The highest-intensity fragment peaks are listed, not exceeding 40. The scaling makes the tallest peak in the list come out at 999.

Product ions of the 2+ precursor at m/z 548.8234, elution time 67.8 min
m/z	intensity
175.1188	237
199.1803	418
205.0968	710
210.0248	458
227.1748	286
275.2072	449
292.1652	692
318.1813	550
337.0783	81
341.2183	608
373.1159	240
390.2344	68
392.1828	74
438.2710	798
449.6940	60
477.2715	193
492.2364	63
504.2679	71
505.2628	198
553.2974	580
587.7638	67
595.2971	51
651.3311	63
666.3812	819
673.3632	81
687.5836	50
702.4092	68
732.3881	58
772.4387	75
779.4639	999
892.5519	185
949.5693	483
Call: FGILLDYKK - 0.99
Molecular formula: C54H85N11O13
Theoretical neutral mass: 1095.6328 Da
Precursor mass error: -0.5 ppm
Share of listed intensity explained: 74%
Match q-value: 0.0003
Protein match: Leucine-rich repeat-containing protein DDB_G0290503 isoform X1 (LOC106569441, A0ABM3CUI0)
Location: 2259-2267
Taxon: Salmo salar
Observed mass: 1095.632 Da
Ion assignments: 199.1803 -> IL-CO internal; 205.0968 -> b2; 227.1748 -> IL internal; 275.2072 -> y2; 292.1652 -> YK internal; 318.1813 -> b3; 390.2344 -> y6^2; 392.1828 -> LDY internal; 438.2710 -> y3; 505.2628 -> LLDY internal; 553.2974 -> y4; 666.3812 -> y5; 779.4639 -> y6; 892.5519 -> y7; 949.5693 -> y8

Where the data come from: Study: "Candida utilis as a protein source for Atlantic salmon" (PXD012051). The origin of the sample is Salmo salar. Conditions of this sample: material: blood plasma. enzyme=trypsin. Mass spectrometer used: Q Exactive.